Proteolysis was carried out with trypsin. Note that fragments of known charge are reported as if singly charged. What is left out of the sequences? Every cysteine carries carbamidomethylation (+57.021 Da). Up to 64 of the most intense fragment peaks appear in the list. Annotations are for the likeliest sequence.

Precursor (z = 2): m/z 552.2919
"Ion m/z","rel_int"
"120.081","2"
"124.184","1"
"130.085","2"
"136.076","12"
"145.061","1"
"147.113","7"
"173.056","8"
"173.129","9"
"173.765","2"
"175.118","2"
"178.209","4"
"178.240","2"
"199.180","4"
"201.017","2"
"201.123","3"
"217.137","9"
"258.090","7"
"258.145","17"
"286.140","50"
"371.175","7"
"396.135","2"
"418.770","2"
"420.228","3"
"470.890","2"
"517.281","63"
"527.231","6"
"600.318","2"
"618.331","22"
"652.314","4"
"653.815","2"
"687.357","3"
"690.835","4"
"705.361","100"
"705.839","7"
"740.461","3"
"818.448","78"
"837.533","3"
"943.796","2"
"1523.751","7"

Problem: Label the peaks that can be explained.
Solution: 705.361 [y6+], 818.448 [y7+], 517.281 [y4+], 286.140 [b3+], 618.331 [y5+], 258.145 [a3+], 173.129 [LS-CO internal], 173.056 [b2+], 371.175 [PCL internal], 258.090 [PC internal], 147.113 [y1+], 420.228 [y3+], 201.123 [LS internal], 687.357 [y6-H2O+], 600.318 [y5-H2O+], 130.085 [y1-NH3+], 145.061 [a2+]

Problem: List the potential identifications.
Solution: DGLLSTPCLK
Conf.: 0.99

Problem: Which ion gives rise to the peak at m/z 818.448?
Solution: mz=818.448; ion=y7+; description=the last 7 residues (LSTPCLK), charge 1+

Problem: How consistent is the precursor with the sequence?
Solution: The expected m/z is 552.2919, making the error 0.0 ppm.